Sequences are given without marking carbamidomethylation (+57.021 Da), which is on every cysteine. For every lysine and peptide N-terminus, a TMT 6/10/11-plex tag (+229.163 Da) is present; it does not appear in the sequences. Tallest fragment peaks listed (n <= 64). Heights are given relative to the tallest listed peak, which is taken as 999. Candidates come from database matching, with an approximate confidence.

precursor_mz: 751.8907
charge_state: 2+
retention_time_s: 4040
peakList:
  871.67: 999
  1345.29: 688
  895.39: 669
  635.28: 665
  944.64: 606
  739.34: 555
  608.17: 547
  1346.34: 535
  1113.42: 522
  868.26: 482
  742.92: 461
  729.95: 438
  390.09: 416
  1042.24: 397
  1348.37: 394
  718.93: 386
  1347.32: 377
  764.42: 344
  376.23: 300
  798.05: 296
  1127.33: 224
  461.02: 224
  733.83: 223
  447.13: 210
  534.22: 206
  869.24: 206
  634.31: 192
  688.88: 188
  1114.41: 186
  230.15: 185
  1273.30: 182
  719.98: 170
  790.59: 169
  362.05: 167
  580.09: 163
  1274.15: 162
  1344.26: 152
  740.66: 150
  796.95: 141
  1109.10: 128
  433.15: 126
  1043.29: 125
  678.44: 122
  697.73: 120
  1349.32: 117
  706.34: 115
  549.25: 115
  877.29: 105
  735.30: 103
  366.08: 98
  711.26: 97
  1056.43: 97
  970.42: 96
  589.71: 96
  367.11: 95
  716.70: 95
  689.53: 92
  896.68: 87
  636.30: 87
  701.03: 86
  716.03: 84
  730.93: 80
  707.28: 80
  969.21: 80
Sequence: CAFMETSAK (confidence 99%)
Modifications: only the fixed ones
Formula: C59[13C]8H109N13[15N]2O19S2
Explained intensity: 47%
Residues whose order the peaks leave open: none
Assignments:
895.39,y6
635.28,y4
739.34,b4
608.17,b3
1113.42,y8
868.26,b5
742.92,precursor-H2O^2+
390.09,b1
1042.24,y7
764.42,y5
376.23,y1
1127.33,b8
461.02,b2
447.13,y2
534.22,y3
869.24,b5 13C
1114.41,y8 13C
362.05,a1
580.09,a3
433.15,a2
1043.29,y7 13C
711.26,a4
1056.43,b7
636.30,y4 13C
969.21,b6

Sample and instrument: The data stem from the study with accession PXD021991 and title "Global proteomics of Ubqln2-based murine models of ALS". Organisms in this study: Homo sapiens and Mus musculus. Conditions of this sample: material: hippocampus; tmt channels: Ubqln2 knockout and wild type littermates mixed; method: TMT10-plex SPS-MS3, Orbitrap Fusion; fraction: 10. Enzyme used for proteolysis: trypsin. The spectra were recorded with CID fragmentation. Low-resolution MS/MS; allow 0.5 m/z on fragment masses.